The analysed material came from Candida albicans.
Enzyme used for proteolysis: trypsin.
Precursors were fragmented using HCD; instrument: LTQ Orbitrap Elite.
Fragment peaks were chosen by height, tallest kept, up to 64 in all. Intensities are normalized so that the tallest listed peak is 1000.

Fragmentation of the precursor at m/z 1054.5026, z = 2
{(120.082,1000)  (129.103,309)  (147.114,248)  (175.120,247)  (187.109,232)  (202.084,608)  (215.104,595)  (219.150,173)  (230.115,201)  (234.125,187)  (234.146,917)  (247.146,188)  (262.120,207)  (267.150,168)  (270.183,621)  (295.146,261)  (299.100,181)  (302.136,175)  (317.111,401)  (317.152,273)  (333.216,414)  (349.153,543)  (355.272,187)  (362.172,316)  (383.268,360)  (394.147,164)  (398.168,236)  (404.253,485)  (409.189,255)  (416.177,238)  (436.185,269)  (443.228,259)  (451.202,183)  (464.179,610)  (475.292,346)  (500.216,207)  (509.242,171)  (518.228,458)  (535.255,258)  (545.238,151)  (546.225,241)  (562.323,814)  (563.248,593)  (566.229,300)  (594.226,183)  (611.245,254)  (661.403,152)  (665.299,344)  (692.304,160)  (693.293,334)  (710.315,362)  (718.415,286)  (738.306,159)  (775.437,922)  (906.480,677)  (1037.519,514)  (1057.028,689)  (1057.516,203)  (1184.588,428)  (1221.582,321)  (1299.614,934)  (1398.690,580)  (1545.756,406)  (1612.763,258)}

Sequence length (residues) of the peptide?
20 residues.

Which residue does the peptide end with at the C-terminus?
That is lysine (K).

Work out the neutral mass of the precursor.
The expression (m/z − 1.00728) × 2 evaluates to 2106.991 Da.

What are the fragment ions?
120.082 → imm(F)
129.103 → y1-H2O
147.114 → y1
187.109 → a2
202.084 → int(SN)
215.104 → b2
219.150 → int(FV-CO)
230.115 → int(SAA)
234.125 → int(NF-CO)
234.146 → y2
247.146 → int(FV)
262.120 → int(NF)
267.150 → int(FF-CO)
295.146 → int(FF)
299.100 → int(DSN-H2O)
302.136 → b3
317.111 → int(DSN)
333.216 → y3
349.153 → int(SNF)
362.172 → int(FVD)
394.147 → int(DFM)
398.168 → b4-H2O
404.253 → y4
409.189 → int(NFF)
416.177 → b4
464.179 → int(DSNF)
475.292 → y5
509.242 → int(FFVD)
535.255 → a5
545.238 → b5-H2O
546.225 → b5-NH3
562.323 → y6
563.248 → b5
692.304 → b6-H2O
693.293 → b6-NH3
710.315 → b6
718.415 → y8
775.437 → y9
906.480 → y10
1037.519 → y11
1184.588 → y12
1299.614 → y13
1398.690 → y14
1545.756 → y15

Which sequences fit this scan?
VDSNFFVDFMMGGVSAAVSK - 99%

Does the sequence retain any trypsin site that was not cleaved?
No missed cleavages.